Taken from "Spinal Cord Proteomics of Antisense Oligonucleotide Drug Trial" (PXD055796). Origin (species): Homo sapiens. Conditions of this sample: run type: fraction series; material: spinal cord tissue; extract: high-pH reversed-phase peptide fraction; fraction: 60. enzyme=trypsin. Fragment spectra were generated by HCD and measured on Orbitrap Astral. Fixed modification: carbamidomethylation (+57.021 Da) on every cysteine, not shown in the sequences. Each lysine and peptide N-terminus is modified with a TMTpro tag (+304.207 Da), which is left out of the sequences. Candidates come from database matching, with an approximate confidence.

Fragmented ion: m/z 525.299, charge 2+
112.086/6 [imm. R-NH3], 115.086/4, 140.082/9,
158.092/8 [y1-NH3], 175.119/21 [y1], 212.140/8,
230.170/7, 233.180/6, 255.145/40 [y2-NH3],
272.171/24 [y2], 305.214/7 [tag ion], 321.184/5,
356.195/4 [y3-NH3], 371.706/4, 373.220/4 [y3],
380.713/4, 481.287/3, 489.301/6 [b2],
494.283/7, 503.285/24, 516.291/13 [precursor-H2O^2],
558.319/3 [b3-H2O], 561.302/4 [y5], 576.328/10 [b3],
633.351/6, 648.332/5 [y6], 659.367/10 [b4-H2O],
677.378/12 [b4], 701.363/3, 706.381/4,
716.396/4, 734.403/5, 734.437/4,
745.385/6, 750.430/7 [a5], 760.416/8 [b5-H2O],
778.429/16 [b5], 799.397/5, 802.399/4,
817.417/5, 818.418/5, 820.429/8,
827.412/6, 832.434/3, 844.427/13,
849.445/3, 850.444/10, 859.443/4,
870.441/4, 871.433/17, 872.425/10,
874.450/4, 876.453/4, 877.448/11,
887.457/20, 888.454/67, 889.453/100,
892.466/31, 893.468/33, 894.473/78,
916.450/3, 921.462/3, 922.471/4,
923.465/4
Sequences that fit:
1. PSSTTPR | 0.99
Chemical formula: C38[13C]7H77N11[15N]2O15; Calculated mass: 1048.5838 Da; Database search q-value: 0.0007; Species: Homo sapiens; Measured neutral mass: 1048.583 Da